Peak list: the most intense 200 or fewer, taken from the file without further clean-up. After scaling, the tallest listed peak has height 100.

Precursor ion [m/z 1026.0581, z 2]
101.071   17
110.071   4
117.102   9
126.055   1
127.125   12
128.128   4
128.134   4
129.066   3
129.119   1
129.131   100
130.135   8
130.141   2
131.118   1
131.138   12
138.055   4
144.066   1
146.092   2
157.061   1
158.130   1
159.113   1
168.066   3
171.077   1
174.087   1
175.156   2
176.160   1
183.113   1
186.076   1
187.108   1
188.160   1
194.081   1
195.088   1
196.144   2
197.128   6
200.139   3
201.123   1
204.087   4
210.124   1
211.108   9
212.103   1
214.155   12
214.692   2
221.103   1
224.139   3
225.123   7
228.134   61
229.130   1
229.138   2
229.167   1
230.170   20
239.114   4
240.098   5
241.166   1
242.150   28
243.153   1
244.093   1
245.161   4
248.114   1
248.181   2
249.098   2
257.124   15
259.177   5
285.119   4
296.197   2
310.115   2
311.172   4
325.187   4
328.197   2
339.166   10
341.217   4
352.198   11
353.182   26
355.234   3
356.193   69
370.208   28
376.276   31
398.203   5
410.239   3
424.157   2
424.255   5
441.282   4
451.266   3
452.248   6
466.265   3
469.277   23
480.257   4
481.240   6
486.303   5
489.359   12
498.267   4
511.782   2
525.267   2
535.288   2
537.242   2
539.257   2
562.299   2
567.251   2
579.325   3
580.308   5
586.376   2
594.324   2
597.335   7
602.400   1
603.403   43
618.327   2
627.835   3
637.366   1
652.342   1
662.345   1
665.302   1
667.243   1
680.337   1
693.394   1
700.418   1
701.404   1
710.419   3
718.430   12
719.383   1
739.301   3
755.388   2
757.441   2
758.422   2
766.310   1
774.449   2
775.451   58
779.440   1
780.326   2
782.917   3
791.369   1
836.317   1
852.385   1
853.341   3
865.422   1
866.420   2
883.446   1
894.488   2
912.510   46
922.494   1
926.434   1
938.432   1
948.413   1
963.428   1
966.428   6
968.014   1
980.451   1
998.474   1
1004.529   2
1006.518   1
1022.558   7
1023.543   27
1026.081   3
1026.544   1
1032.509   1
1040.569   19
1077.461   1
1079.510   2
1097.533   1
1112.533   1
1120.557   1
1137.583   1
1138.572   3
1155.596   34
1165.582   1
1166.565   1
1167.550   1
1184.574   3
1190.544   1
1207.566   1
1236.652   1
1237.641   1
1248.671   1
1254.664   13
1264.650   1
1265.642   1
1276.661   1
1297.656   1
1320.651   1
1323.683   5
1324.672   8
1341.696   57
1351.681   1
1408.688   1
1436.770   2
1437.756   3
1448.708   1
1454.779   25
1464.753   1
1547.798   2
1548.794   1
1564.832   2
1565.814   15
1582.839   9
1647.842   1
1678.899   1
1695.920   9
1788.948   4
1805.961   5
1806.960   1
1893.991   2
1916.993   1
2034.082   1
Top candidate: VQQLQISVDQHGDNLK(tmt)
Certainty: firm, 99%
PTMs: a TMT 6/10/11-plex tag on K16
Monoisotopic mass: 2050.1010 Da
From protein: Keratin, type II cytoskeletal 4 (KRT4, P19013)
Position in protein: 334-349
Organism: Homo sapiens
Neutral mass: 2050.102 Da
Annotated peaks: 101.071 immonium Q; 110.071 immonium H; 127.125 tag reporter; 128.128 tag reporter; 128.134 tag reporter; 129.131 tag reporter; 130.135 tag reporter; 130.141 tag reporter; 131.138 tag reporter; 159.113 internal-SV-CO; 183.113 internal-IS-H2O; 187.108 internal-SV; 195.088 internal-HG; 200.139 a2; 201.123 internal-IS; 210.124 b2-H2O; 211.108 b2-NH3; 214.155 internal-QL-CO; 228.134 b2; 229.130 internal-QQ-CO; 229.138 b2 13C; 230.170 intact tag; 242.150 internal-QL; 243.153 internal-QL 13C; 244.093 internal-DQ; 257.124 internal-QQ; 310.115 internal-HGD; 328.197 a3; 339.166 b3-NH3; 355.234 internal-LQI; 356.193 b3; 370.208 internal-QQL; 376.276 y1; 424.157 internal-HGDN; 441.282 a4; 451.266 b4-H2O; 452.248 b4-NH3; 469.277 b4; 489.359 y2; 498.267 internal-QQLQ; 579.325 b5-H2O; 580.308 b5-NH3; 586.376 y3-NH3; 597.335 b5; 603.403 y3; 627.835 y9^2; 662.345 y10-H2O^2; 693.394 b6-NH3; 700.418 y4-H2O; 701.404 y4-NH3; 710.419 b6; 718.430 y4; 719.383 y11-NH3^2; 757.441 y5-H2O; 758.422 y5-NH3; 775.451 y5; 779.440 b7-H2O; 782.917 y12-H2O^2; 912.510 y6; 968.014 y15-NH3^2; 1022.558 y7-H2O; 1023.543 y7-NH3; 1040.569 y7; 1137.583 y8-H2O; 1138.572 y8-NH3; 1155.596 y8; 1236.652 y9-H2O; 1248.671 a11; 1254.664 y9; 1276.661 b11; 1323.683 y10-H2O; 1324.672 y10-NH3; 1341.696 y10; 1436.770 y11-H2O; 1437.756 y11-NH3; 1448.708 b13; 1454.779 y11; 1564.832 y12-H2O; 1565.814 y12-NH3; 1582.839 y12; 1678.899 y13-NH3; 1695.920 y13; 1805.961 y14-H2O; 1806.960 y14-H2O 13C

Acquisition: Sampled organism(s): Homo sapiens. Conditions of this sample: material: esophageal biopsy; multiplexed: Barrett's esophagus, paired adjacent normal and non-Barrett's control biopsies. Protease used: trypsin. Recorded on Q Exactive HF-X. Multiply charged fragments may be listed at their singly charged m/z, since the data were charge-deconvoluted.